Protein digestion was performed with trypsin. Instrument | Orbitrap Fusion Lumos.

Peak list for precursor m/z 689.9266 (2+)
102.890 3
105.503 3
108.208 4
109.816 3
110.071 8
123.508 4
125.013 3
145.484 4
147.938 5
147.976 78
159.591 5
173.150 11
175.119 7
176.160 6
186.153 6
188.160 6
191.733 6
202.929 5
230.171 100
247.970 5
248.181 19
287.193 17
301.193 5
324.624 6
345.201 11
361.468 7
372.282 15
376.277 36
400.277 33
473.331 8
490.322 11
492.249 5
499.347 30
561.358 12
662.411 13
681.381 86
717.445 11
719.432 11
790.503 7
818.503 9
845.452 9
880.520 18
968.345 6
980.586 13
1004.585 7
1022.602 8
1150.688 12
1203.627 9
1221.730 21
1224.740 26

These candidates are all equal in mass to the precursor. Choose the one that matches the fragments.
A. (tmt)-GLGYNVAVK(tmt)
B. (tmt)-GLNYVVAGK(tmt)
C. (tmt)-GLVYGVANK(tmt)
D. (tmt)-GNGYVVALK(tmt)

Best fit: C

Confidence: 99%
Fragment matches: 376.277 = y1+, 490.322 = y2+, 561.358 = y3+, 717.445 = y5+, 880.520 = y6+, 287.193 = b1+, 400.277 = b2+, 499.347 = b3+, 662.411 = b4+, 719.432 = b5+, 818.503 = b6+, 372.282 = a2+, 790.503 = a6+, 230.171 = whole tag